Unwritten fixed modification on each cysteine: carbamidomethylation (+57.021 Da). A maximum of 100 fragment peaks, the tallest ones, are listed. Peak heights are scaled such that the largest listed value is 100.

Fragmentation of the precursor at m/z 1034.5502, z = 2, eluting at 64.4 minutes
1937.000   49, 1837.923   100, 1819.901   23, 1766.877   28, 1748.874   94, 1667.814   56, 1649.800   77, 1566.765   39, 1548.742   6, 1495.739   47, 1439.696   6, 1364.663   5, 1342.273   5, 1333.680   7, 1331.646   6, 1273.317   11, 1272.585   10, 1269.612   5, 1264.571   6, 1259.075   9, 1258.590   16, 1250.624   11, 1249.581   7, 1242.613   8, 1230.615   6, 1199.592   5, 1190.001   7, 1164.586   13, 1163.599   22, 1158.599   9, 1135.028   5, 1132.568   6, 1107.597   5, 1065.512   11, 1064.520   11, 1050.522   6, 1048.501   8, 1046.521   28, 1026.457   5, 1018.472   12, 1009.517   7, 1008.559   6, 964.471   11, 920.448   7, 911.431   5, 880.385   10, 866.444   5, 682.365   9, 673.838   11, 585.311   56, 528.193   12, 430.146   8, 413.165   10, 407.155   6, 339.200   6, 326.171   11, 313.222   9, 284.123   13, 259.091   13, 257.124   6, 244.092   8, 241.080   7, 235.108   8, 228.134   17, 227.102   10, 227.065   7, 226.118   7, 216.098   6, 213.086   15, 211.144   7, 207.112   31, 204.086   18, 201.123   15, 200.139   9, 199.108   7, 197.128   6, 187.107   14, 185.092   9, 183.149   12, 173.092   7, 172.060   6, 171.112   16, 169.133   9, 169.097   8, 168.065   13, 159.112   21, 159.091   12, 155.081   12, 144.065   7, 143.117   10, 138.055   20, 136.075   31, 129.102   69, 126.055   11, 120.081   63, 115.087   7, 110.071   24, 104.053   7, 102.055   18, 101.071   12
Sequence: LRWEPPPSTVSNMATVAVL
ID confidence: 0.99
Calculated mass: 2067.0823 Da
Error: +1.7 ppm
Intensity explained: 41%
Bonds covered: 9 of 18
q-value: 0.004
Stretches of unproven order: L1-E4, P6-V10, S11-M13
Fragment assignments: 585.311 (b_4) | 682.365 (b_5) | 1163.599 (b_10) | 1495.739 (b_13) | 1566.765 (b_14) | 1667.814 (b_15) | 1766.877 (b_16) | 1837.923 (b_17) | 1937.000 (b_18) | 673.838 (b_12-H2O 2+) | 1548.742 (b_14-H2O) | 1649.800 (b_15-H2O) | 1748.874 (b_16-H2O) | 1819.901 (b_17-H2O) | 102.055 (Imm-E) | 104.053 (Imm-M) | 159.091 (Imm-W)

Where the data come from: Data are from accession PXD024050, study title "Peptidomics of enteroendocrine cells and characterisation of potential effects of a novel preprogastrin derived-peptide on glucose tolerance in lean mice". The sample material stems from Mus musculus. These peptides were analyzed without prior protease digestion. Instrument = Q Exactive.